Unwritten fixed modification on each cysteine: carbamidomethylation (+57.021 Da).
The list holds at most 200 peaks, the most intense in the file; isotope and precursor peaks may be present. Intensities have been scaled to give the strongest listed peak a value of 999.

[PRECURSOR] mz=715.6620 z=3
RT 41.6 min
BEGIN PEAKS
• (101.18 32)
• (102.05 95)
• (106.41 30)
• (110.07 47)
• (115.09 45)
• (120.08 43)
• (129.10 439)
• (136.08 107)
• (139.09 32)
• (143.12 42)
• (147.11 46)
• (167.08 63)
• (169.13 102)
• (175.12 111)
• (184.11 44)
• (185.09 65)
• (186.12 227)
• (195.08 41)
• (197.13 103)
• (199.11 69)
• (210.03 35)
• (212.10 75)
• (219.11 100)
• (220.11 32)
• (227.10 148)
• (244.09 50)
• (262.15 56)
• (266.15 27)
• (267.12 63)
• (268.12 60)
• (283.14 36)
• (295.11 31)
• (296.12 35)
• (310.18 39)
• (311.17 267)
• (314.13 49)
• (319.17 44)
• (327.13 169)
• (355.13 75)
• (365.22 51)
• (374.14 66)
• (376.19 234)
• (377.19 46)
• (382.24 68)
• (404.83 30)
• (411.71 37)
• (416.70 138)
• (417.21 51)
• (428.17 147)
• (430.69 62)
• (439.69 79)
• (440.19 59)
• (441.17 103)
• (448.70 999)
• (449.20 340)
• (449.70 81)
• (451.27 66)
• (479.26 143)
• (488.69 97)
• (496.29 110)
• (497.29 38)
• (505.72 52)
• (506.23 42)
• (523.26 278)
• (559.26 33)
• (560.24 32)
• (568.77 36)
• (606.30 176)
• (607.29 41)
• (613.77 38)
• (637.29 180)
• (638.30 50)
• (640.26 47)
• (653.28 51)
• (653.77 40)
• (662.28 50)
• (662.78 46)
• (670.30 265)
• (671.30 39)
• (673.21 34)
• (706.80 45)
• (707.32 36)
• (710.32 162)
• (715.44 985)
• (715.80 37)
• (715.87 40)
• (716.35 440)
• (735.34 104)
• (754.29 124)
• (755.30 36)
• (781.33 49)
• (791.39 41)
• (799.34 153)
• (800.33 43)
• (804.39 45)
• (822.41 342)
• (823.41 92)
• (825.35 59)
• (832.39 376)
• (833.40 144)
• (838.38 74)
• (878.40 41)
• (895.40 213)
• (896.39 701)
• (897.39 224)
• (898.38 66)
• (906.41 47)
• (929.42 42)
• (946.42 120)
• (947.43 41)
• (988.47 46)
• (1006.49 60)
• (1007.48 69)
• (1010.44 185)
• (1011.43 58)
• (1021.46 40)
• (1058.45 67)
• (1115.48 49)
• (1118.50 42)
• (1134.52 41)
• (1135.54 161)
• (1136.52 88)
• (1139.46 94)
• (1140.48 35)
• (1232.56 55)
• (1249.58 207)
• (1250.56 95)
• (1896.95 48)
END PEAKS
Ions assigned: 175.12 -> y1 +R | 262.15 -> y2 +S | 319.17 -> y3 +G | 376.19 -> y4 +G | 523.26 -> y5 +F | 670.30 -> y6 +M[Oxidation] | 799.34 -> y7 +E | 896.39 -> y8 +P | 448.70 -> y8²⁺ | 1010.44 -> y9 +N | 505.72 -> y9²⁺ | 1139.46 -> y10 +E | 662.28 -> y12²⁺ +PS | 825.35 -> y15²⁺ +PND | 186.12 -> b2 +GK | 382.24 -> b4 +PV | 496.29 -> b5 +N | 822.41 -> b8 +PND | 411.71 -> b8²⁺ | 1006.49 -> b10 +PS | 1135.54 -> b11 +E | 1249.58 -> b12 +N | 606.30 -> y6-CH4SO | 735.34 -> y7-CH4SO | 781.33 -> y7-H2O | 832.39 -> y8-CH4SO | 416.70 -> y8-CH4SO²⁺ | 439.69 -> y8-H2O²⁺ | 653.77 -> y12-NH3²⁺ | 266.15 -> b3-NH3 | 365.22 -> b4-NH3 | 479.26 -> b5-NH3 | 804.39 -> b8-H2O | 1118.50 -> b11-NH3 | 1232.56 -> b12-NH3 | 167.08 -> PS-H2O internal | 169.13 -> PV-CO internal | 184.11 -> NP-CO internal | 185.09 -> PS internal | 197.13 -> PV internal | 199.11 -> PE-CO internal | 212.10 -> NP internal | 227.10 -> PE internal | 244.09 -> EN internal | 267.12 -> M[Oxidation]F-CO internal | 295.11 -> M[Oxidation]F internal | 296.12 -> PSE-H2O internal | 311.17 -> PVN internal | 314.13 -> PSE internal | 327.13 -> PND internal | 374.14 -> PEM[Oxidation] internal | 428.17 -> PSEN internal | 441.17 -> NPND internal | 637.29 -> PVNPND internal | 640.26 -> PNDPSE internal | 102.05 -> Imm-E | 120.08 -> Imm-F | 377.19 -> y4 iso1 | 440.19 -> y8-H2O²⁺ iso1 | 449.20 -> y8²⁺ iso1 | 449.70 -> y8²⁺ iso2 | 497.29 -> b5 iso1 | 506.23 -> y9²⁺ iso1 | 638.30 -> PVNPND internal iso1 | 662.78 -> y12²⁺ iso1 | 671.30 -> y6 iso1 | 823.41 -> b8 iso1 | 833.40 -> y8-CH4SO iso1 | 897.39 -> y8 iso1 | 1011.43 -> y9 iso1
Possible identities:
* GKPVNPNDPSENPEM[Oxidation]FGGSR [0.98]
Mods: oxidation on M15
Monoisotopic mass: 2143.9593 Da
Measured neutral mass: 2143.964 Da

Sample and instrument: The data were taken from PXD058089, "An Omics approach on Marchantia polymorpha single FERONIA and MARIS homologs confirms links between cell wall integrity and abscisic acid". The sample analysed here came from Marchantia polymorpha. Sample conditions: run type: fraction series; material: thallus with rhizoids; pooled conditions: Tak-1, Tak-2, Mpfer-1, Mpmri-1; extract: strong cation exchange fractionation; fraction: SCX fraction 7. Proteins were cut into peptides with trypsin. The spectra come from Q Exactive Plus, and fragmentation was by HCD.